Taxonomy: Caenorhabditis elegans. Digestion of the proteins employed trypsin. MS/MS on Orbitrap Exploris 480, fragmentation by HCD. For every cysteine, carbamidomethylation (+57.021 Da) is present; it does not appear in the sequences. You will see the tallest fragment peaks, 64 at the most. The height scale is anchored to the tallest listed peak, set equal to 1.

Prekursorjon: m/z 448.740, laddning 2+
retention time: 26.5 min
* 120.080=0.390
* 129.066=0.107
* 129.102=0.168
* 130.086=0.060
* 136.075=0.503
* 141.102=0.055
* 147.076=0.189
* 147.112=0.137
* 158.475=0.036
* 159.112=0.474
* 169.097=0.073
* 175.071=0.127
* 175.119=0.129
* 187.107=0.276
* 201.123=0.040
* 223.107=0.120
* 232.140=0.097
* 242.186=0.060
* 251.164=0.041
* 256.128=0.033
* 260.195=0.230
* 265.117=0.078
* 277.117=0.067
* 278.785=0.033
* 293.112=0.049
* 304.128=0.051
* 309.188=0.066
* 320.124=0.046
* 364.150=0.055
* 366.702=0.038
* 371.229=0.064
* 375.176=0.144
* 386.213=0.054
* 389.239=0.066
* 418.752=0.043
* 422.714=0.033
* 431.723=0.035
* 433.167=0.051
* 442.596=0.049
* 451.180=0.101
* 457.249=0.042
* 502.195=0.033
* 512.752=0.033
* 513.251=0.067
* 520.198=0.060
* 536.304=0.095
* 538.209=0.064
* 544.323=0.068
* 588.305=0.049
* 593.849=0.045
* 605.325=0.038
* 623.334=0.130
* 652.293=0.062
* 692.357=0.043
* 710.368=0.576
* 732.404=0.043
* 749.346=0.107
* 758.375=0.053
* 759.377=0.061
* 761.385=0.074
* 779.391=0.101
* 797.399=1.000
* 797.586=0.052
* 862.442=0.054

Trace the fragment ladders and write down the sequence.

A neutral mass of 895.465 Da follows from the precursor at m/z 448.740 with charge 2+.

Stepping through the y ions from the C-terminus, beginning from water plus a proton (19.018):
y1 147.112: +128.094 = K
y2 260.195: +113.083 = L/I
y3 389.239: +129.044 = E
y4 536.304: +147.065 = F
y5 623.334: +87.030 = S
y6 710.368: +87.034 = S
y7 797.399: +87.031 = S
Gap between the last y ion and the whole peptide (MH+): 99.07 = V

The matched peptide is VSSSFELK, calculated mass 895.465 Da. The steps do not tell L from I, so the letters chosen there are not shown by the ladders.

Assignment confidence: high
Peak identities: 147.112 -> y1, 260.195 -> y2, 389.239 -> y3, 536.304 -> y4, 623.334 -> y5, 710.368 -> y6, 797.399 -> y7, 187.107 -> b2, 129.102 -> y1-H2O, 130.086 -> y1-NH3, 242.186 -> y2-H2O, 371.229 -> y3-H2O, 605.325 -> y5-H2O, 692.357 -> y6-H2O, 779.391 -> y7-H2O, 169.097 -> b2-H2O, 256.128 -> b3-H2O, 159.112 -> a2, 147.076 -> int(SS-CO), 175.071 -> int(SS), 277.117 -> int(FE), 364.150 -> int(SFE), 451.180 -> int(SSFE), 120.080 -> Imm-F